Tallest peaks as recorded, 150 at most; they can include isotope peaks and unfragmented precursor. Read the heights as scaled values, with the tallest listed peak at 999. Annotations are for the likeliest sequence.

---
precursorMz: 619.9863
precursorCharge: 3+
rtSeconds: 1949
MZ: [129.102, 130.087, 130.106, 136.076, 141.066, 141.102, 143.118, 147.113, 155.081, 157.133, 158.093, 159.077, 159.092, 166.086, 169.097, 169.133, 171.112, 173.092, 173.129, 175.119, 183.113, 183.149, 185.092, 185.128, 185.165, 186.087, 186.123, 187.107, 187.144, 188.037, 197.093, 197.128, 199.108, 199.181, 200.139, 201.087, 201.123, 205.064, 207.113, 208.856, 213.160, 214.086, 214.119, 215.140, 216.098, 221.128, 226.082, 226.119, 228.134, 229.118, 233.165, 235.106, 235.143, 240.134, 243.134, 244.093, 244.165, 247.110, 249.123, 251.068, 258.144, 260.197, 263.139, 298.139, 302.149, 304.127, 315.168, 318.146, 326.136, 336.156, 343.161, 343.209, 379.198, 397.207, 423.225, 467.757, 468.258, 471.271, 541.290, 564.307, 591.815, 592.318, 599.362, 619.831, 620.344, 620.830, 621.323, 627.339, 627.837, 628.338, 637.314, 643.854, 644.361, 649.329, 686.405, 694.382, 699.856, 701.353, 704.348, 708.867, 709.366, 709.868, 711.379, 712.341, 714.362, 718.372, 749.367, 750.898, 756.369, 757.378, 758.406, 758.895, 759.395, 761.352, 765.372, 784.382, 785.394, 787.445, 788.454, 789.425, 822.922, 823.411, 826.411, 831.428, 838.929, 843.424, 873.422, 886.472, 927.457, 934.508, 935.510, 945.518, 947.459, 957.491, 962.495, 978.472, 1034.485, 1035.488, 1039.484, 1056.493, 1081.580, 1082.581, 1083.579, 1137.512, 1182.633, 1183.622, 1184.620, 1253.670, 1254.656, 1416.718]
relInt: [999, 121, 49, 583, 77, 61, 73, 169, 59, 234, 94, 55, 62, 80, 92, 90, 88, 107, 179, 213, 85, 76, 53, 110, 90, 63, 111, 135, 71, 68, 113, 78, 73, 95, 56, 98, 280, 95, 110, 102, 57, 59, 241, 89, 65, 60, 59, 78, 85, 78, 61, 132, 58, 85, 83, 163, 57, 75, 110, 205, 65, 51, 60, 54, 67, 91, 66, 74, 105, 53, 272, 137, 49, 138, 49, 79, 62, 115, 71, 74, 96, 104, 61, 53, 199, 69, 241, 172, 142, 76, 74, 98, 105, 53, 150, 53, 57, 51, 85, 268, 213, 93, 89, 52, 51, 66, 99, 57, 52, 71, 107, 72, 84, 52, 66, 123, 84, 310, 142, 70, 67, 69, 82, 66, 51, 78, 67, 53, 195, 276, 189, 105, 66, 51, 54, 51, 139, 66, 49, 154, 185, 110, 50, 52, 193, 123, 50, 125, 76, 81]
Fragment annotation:
136.076: imm(Y)
158.093: y1-NH3
175.119: y1
186.123: a2
197.093: b2-NH3
214.119: b2
315.168: a3
318.146: int. YAT-H2O
326.136: b3-NH3
336.156: int. YAT
343.161: b3
343.209: y3
467.757: y8(2+)
468.258: y8(2+) isotope
471.271: y4
541.290: y9(2+)
591.815: y10(2+)
592.318: y10(2+) isotope
599.362: y5
627.339: y11(2+)
627.837: y11(2+) isotope
628.338: y11(2+) 2nd isotope
686.405: y6
699.856: y12-H2O(2+)
708.867: y12(2+)
709.366: y12(2+) isotope
709.868: y12(2+) 2nd isotope
749.367: b13-H2O(2+)
758.406: y13(2+)
787.445: y7
788.454: y7 isotope
822.922: y14(2+)
934.508: y8
935.510: y8 isotope
1081.580: y9
1082.581: y9 isotope
1083.579: y9 2nd isotope
1182.633: y10
1253.670: y11
1416.718: y12
Proposed peptide: VNEVYATFFTSKQPAR [0.99]
PTMs: none | Intensity explained: 35% | Bonds covered: 13 of 15 | Protein: Uncharacterized protein (PMEA_00003681, A0AAU9WDB1) | Neutral mass: 1856.937 Da

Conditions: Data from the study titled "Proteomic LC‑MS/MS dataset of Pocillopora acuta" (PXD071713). Species sampled: Pocillopora acuta. Recorded for this sample: material: whole larvae (pool of 10); time: planula larva. Proteins were subjected to digestion with trypsin. Instrument: Q Exactive HF, HCD.